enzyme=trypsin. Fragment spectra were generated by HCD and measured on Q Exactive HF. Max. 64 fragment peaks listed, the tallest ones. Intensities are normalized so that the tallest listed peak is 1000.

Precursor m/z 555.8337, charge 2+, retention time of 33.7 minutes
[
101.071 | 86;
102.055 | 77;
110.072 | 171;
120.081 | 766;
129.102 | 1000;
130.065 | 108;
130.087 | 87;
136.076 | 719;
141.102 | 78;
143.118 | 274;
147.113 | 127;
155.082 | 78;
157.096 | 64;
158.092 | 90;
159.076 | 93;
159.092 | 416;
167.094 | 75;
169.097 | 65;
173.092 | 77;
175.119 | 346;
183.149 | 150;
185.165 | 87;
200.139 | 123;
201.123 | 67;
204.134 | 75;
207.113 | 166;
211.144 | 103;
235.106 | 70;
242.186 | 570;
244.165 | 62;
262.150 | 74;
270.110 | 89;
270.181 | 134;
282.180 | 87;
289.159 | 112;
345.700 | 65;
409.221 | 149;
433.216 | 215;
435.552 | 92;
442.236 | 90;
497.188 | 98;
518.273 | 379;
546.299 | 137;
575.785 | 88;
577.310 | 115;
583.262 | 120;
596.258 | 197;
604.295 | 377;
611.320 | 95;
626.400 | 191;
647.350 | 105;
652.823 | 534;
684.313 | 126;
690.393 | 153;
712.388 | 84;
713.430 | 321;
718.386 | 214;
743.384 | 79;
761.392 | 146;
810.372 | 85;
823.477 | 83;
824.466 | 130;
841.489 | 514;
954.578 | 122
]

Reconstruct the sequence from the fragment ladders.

The precursor ion (m/z 555.8337, charge 2+) has a neutral mass of 1109.653 Da.

The y series is read from the C-terminus and starts from water plus a proton (19.018):
y1 175.119: +156.101 = R
y? 626.400: +451.281 = residues left unassigned
y? 713.430: +87.030 = S
y? 841.489: +128.059 = Q
y? 954.578: +113.089 = L/I
From the end of the y ladder to the whole peptide (MH+): 156.08 = V with the terminal +57.02

b series, read from the N-terminus, starting from a proton (1.007):
b1 157.096: +156.089 = V with the terminal +57.02
b2 270.181: +113.085 = L/I
b? 823.477: +553.296 = residues left unassigned
Subtract the last b ion from the whole peptide (MH+, less water): 269.17 = a mass that would fit L/I + R

From b 823.477, y 626.400 and the neutral mass: 338.21 = residues left unassigned
From b 823.477, y 175.119 and the neutral mass: 113.07 = L/I

That gives [+57.0215]-VLQS<338.21>LR; these steps do not settle the rest. Leu and Ile weigh the same, so both are written L.

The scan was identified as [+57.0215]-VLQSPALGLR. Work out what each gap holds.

- PALG: calculated 338.195, observed 338.21
Whole peptide: calculated 1109.656 Da, measured 1109.653.

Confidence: fairly high, 85%
Fragment ions: [(101.071, "immonium Q"), (129.102, "a1"), (157.096, "b1"), (158.092, "y1-17"), (175.119, "y1"), (242.186, "a2"), (270.181, "b2"), (282.180, "int(PAL)"), (626.400, "y6"), (713.430, "y7"), (823.477, "b8"), (824.466, "y8-17"), (841.489, "y8"), (954.578, "y9")]